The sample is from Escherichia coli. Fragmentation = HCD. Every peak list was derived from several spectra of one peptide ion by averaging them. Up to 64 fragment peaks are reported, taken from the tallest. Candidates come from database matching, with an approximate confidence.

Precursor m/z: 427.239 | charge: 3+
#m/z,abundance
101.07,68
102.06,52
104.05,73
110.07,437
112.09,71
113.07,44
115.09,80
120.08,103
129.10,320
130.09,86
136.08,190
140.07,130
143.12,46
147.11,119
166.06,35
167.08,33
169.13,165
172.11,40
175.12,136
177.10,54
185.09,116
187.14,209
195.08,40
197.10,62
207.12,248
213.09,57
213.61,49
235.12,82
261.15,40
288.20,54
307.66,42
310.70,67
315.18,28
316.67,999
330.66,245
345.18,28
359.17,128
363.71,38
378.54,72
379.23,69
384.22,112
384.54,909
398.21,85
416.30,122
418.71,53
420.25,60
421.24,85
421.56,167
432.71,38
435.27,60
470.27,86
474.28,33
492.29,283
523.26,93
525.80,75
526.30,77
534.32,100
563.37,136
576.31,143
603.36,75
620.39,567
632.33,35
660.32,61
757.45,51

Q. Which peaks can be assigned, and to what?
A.
y1 147.11
y3 416.30
y4 563.37
y5 620.39
y5²⁺ 310.70
y6 757.45
y6²⁺ 379.23
y9²⁺ 534.32
b2 213.09
b4²⁺ 213.61
b5 523.26
b6 660.32
b6²⁺ 330.66
b7²⁺ 359.17
b8²⁺ 432.71
y1-H2O 129.10
y1-NH3 130.09
y5-NH3 603.36
y9-NH3²⁺ 525.80
b2-H2O 195.08
a2 185.09
a6 632.33
parent-H2O³⁺ 421.24
parent-NH3³⁺ 421.56
int. TGR 315.18
int. GFLR 474.28
imm H 110.07
imm R-NH3 112.09
imm F 120.08
y9-NH3²⁺+i 526.30

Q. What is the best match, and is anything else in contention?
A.
* Q[-17.0265]TGRPHGFLRK - 99%